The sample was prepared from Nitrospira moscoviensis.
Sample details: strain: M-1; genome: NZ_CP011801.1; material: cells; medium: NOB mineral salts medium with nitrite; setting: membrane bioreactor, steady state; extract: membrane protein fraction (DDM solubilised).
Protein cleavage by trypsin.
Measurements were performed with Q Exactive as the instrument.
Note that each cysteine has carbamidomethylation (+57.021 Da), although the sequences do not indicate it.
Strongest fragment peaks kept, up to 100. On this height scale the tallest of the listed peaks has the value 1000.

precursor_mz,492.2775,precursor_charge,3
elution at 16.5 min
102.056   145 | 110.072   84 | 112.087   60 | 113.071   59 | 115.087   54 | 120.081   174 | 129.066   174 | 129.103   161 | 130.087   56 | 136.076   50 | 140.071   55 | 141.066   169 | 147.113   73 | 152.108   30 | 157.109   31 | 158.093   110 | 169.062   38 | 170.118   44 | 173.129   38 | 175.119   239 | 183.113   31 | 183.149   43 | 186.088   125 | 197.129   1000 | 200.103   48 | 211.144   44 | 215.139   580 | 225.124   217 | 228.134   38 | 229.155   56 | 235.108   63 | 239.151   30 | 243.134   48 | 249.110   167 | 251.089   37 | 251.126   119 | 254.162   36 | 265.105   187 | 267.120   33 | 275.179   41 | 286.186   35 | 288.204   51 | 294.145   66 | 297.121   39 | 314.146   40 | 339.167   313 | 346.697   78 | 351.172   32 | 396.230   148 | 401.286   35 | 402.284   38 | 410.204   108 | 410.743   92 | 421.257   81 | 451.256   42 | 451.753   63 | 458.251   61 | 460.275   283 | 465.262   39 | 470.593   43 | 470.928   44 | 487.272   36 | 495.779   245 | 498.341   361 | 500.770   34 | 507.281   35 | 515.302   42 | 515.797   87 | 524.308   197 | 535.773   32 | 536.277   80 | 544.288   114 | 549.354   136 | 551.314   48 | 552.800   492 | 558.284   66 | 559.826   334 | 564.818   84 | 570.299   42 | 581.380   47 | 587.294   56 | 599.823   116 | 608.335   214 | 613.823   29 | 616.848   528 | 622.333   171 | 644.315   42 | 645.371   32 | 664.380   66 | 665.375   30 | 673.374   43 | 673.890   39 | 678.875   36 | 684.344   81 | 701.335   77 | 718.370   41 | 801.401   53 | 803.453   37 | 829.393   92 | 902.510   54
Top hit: ELNAQVRDFVRK
Estimated probability: 0.99
PTMs: none
Formula: C64H107N21O19
Calculated monoisotopic mass: 1473.8052 Da
Precursor mass error: +3.7 ppm
Residues the ladder does not order: E1-L2, V10-R11
Fragment matches:
m/z 102.06: a1
m/z 112.09: R-NH3 immonium
m/z 120.08: F immonium
m/z 129.10: y1-H2O
m/z 130.09: y1-NH3
m/z 147.11: y1
m/z 215.14: a2
m/z 225.12: b2-H2O
m/z 243.13: b2
m/z 275.18: y4 2+
m/z 286.19: y2-NH3
m/z 314.15: internal-NAQ
m/z 339.17: b3-H2O
m/z 402.28: y3
m/z 410.20: b4-H2O
m/z 410.74: y6 2+
m/z 460.28: y7 2+
m/z 515.30: y8-H2O 2+
m/z 515.80: y8-NH3 2+
m/z 524.31: y8 2+
m/z 549.35: y4
m/z 551.31: y9-NH3 2+
m/z 559.83: y9 2+
m/z 608.34: y10-NH3 2+
m/z 616.85: y10 2+
m/z 664.38: y5
m/z 803.45: y6-NH3